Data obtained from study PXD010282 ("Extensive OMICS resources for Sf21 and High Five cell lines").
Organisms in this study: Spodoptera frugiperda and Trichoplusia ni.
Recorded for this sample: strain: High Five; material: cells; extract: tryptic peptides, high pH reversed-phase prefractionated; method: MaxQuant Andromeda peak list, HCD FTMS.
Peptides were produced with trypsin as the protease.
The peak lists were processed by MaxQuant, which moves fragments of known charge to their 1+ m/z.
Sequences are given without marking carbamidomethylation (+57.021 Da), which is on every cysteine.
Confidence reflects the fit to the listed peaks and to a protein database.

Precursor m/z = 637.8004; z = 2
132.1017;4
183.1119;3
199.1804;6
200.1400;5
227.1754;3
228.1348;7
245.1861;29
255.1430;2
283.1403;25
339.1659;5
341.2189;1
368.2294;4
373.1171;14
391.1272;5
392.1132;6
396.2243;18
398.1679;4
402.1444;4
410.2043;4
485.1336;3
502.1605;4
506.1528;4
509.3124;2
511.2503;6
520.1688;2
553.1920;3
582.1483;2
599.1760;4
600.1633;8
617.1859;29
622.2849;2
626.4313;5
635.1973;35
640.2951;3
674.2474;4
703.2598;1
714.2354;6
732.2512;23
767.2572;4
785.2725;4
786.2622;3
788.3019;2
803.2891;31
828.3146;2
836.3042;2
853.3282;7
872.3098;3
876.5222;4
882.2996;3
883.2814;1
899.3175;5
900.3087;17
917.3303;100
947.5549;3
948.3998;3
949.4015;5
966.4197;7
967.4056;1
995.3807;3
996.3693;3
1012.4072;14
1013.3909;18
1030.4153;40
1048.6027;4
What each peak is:
m/z 132.1017: y1 +L
m/z 245.1861: y2 +I
m/z 391.1272: b3 +ENM[+15.9949]
m/z 520.1688: b4 +E
m/z 635.1973: b5 +D
m/z 732.2512: b6 +P
m/z 803.2891: b7 +A
m/z 917.3303: b8 +N
m/z 1030.4153: b9 +I
m/z 227.1754: y2-H2O
m/z 373.1171: b3-H2O
m/z 502.1605: b4-H2O
m/z 617.1859: b5-H2O
m/z 714.2354: b6-H2O
m/z 785.2725: b7-H2O
m/z 786.2622: b7-NH3
m/z 853.3282: b8-CH4SO
m/z 899.3175: b8-H2O
m/z 900.3087: b8-NH3
m/z 966.4197: b9-CH4SO
m/z 1012.4072: b9-H2O
m/z 1013.3909: b9-NH3
m/z 200.1400: internal NI-CO
m/z 228.1348: internal NI
m/z 283.1403: internal PAN
m/z 341.2189: internal NII
m/z 392.1132: internal M[+15.9949]ED
m/z 396.2243: internal PANI
m/z 398.1679: internal DPAN
m/z 506.1528: internal NM[+15.9949]ED
Proposed peptide: ENM[+15.9949]EDPANIIL (prob. 99%)
Error: +0.2 ppm
Bonds covered: 8 of 10
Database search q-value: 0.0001
Organism: Trichoplusia ni
Observed mass: 1273.586 Da
Residues whose order the peaks leave open: E1-M3